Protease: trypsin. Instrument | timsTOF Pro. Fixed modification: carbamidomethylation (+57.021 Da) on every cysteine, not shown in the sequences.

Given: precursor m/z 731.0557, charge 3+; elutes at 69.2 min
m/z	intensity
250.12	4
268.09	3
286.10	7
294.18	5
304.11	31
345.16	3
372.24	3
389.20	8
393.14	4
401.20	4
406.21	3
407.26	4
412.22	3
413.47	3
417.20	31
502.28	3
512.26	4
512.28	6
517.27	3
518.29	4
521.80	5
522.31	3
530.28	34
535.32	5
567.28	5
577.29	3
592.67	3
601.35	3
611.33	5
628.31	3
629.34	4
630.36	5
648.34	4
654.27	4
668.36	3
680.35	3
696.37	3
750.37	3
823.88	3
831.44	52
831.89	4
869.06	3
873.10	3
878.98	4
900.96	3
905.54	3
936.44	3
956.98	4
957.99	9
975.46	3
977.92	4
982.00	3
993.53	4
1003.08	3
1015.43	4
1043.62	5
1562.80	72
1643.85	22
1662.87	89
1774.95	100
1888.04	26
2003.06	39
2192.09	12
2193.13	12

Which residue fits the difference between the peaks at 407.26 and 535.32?
The gap equals 128.06 and corresponds to glutamine (Q), which has a residue mass of 128.06.

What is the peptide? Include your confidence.
STDLIVGNSFDHKEIQLFK (99%)

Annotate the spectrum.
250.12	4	?
268.09	3	?
286.10	7	b3-H2O
294.18	5	y2
304.11	31	b3
345.16	3	?
372.24	3	?
389.20	8	a4
393.14	4	?
401.20	4	?
406.21	3	?
407.26	4	y3
412.22	3	?
413.47	3	?
417.20	31	b4
502.28	3	a5
512.26	4	?
512.28	6	b5-H2O
517.27	3	?
518.29	4	y4-NH3
521.80	5	y8^2+
522.31	3	?
530.28	34	b5
535.32	5	y4
567.28	5	?
577.29	3	?
592.67	3	?
601.35	3	a6
611.33	5	b6-H2O
628.31	3	?
629.34	4	b6
630.36	5	?
648.34	4	?
654.27	4	?
668.36	3	b7-H2O
680.35	3	?
696.37	3	y11^2+
750.37	3	?
823.88	3	?
831.44	52	y14^2+
831.89	4	?
869.06	3	?
873.10	3	?
878.98	4	y15-H2O^2+
900.96	3	?
905.54	3	y7
936.44	3	?
956.98	4	?
957.99	9	?
975.46	3	?
977.92	4	?
982.00	3	?
993.53	4	y17-NH3^2+
1003.08	3	?
1015.43	4	?
1043.62	5	?
1562.80	72	y13
1643.85	22	y14-H2O
1662.87	89	?
1774.95	100	y15
1888.04	26	y16
2003.06	39	y17
2192.09	12	?
2193.13	12	?

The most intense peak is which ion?
The ion observed at m/z 1774.95 is y15. It represents the last 15 residues (IVGNSFDHKEIQLFK), charge 1+.

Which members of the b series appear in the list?
b3, b4, b5 and b6.

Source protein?
cysteine desulfurase (SAMN05444388_102185, A0A1M5IPJ1), residues 218 to 236.

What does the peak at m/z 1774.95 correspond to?
What appears at m/z 1774.95 is y15, namely the last 15 residues (IVGNSFDHKEIQLFK), charge 1+.